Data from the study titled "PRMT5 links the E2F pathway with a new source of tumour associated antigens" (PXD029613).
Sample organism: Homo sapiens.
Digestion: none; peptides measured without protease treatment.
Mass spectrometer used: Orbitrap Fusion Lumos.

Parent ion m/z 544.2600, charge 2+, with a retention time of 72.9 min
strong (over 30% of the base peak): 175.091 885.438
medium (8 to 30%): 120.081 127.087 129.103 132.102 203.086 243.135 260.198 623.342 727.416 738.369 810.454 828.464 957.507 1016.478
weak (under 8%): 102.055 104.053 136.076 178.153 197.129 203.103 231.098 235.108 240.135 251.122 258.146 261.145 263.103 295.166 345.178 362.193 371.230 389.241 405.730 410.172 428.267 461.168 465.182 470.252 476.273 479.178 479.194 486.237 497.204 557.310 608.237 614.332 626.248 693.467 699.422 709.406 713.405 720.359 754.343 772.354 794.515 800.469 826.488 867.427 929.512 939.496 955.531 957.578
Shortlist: {"AMFDFSEKL": "near certain"}
Theoretical neutral mass: 1086.5056 Da
Matched intensity: 64%
Bonds covered: 8 of 8
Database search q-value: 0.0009
Organism: Homo sapiens
Residues whose order the peaks leave open: none
Annotation: imm(E) (102.055), imm(M) (104.053), imm(F) (120.081), y1 (132.102), a2 (175.091), b2 (203.086), int. FS (235.108), int. EK-H2O (240.135), int. EK (258.146), y2 (260.198), int. FD (263.103), int. SEK (345.178), y3-H2O (371.230), y3 (389.241), int. FDF (410.172), b4 (465.182), y4 (476.273), int. DFSE (479.178), int. FDFS (497.204), y5 (623.342), y6-H2O (720.359), y6 (738.369), y7-H2O (867.427), y7 (885.438), y8 (1016.478)